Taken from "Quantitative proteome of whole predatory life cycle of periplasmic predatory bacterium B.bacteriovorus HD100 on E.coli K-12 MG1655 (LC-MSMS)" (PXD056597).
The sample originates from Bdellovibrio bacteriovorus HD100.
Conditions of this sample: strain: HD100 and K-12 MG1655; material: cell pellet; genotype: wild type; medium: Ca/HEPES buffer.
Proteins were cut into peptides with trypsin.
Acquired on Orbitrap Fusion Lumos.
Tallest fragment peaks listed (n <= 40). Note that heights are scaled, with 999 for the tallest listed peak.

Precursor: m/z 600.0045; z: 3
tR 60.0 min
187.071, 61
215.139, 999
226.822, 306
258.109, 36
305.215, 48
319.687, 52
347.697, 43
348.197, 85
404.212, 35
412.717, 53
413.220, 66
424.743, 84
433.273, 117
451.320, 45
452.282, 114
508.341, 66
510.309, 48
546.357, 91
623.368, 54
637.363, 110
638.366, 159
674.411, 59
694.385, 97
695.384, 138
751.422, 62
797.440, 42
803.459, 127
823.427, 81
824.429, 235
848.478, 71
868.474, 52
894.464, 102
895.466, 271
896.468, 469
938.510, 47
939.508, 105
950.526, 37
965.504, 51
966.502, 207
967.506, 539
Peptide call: [TMTpro]-QLQEFPGADGK[TMTpro] [fairly confident, 90%]
Modified residues: a TMTpro tag on the N-terminus and a TMTpro tag on K11
Calculated mass: 1796.9918 Da
Bonds covered: 9 of 10
Protein's organism: Bdellovibrio bacteriovorus
Precursor neutral mass: 1796.992 Da
Explained peaks: {"305.215": "tag ion", "424.743": "y6++", "433.273": "b1", "451.320": "y1", "508.341": "y2", "546.357": "b2", "623.368": "y3", "674.411": "b3", "751.422": "y5", "803.459": "b4", "848.478": "y6", "950.526": "b5"}